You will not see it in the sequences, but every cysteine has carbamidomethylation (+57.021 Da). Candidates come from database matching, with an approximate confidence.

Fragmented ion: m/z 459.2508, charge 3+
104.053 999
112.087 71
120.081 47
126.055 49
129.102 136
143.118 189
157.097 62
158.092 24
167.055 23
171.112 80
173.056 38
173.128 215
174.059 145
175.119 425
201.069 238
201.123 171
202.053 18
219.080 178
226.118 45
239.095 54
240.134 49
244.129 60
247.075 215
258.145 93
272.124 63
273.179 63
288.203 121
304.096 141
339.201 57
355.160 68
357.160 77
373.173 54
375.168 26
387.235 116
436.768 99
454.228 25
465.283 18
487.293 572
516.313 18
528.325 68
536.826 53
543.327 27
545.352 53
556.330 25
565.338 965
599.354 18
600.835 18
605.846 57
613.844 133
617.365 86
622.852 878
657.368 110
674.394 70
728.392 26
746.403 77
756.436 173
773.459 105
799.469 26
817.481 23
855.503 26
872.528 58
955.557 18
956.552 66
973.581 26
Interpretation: MDGVTVVETLRR
ID confidence: very strong
Theoretical neutral mass: 1374.7289 Da
Matched intensity: 79%
Taxon: Caulobacter vibrioides
Peaks accounted for:
175.119	y(1)
545.352	y(4)
273.179	y(4)++
674.394	y(5)
773.459	y(6)
387.235	y(6)++
872.528	y(7)
436.768	y(7)++
973.581	y(8)
487.293	y(8)++
536.826	y(9)++
565.338	y(10)++
622.852	y(11)++
247.075	b(2)
304.096	b(3)
158.092	y(1)-NH3
528.325	y(4)-NH3
657.368	y(5)-NH3
756.436	y(6)-NH3
855.503	y(7)-NH3
956.552	y(8)-NH3
556.330	y(10)-H2O++
613.844	y(11)-H2O++
219.080	a(2)
129.102	GV-CO internal
157.097	GV internal
173.056	DG internal
173.128	VT-CO internal
201.123	VT internal
240.134	GVT-H2O internal
258.145	GVT internal
272.124	DGV internal
373.173	DGVT internal
104.053	imm M
112.087	imm R-NH3

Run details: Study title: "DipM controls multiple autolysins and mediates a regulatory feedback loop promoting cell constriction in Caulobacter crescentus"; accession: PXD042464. Organism: Caulobacter vibrioides. The sample: strain: NA1000 derivative; material: cells; extract: anti-FLAG co-immunoprecipitation after formaldehyde crosslinking. The peptides result from digestion with trypsin. Which instrument and fragmentation? Q Exactive Plus and HCD.